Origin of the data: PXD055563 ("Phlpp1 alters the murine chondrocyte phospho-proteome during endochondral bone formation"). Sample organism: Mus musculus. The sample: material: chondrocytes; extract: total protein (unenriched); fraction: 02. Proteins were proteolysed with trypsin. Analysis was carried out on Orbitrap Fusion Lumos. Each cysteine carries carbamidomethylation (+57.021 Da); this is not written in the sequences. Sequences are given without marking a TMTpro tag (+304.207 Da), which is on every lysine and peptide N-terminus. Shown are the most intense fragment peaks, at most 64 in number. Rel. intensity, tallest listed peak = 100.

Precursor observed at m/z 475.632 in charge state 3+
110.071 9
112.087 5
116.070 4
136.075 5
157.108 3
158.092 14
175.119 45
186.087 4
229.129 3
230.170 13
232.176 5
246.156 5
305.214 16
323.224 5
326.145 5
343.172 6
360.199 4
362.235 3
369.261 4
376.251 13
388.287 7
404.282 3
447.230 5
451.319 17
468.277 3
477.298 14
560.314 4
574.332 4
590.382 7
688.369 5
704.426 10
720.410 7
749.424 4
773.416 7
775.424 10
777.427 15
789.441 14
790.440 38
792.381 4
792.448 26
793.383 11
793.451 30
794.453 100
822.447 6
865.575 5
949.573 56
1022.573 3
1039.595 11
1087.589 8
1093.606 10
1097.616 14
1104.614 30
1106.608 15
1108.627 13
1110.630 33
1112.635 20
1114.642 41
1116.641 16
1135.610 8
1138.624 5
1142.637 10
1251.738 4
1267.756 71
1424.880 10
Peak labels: 112.087 [imm. R-NH3], 157.108 [y1-H2O], 158.092 [y1-NH3], 175.119 [y1], 305.214 [intact tag], 343.172 [y3-NH3], 360.199 [y3], 369.261 [b1++], 447.230 [y4], 560.314 [y5], 688.369 [y6], 865.575 [b2], 1424.880 [p]
Putative IDs: {"KQLSGQR": "good"}
Elemental formula: C49[13C]14H111N15[15N]4O17 | Calculated mass: 1423.8756 Da | Backbone bonds with an ion: 5 of 6 | From protein: Four and a half LIM domains protein 2 (Fhl2, O70433) | Location: 193-199 | Precursor neutral mass: 1423.874 Da | Residues the ladder does not order: G5-Q6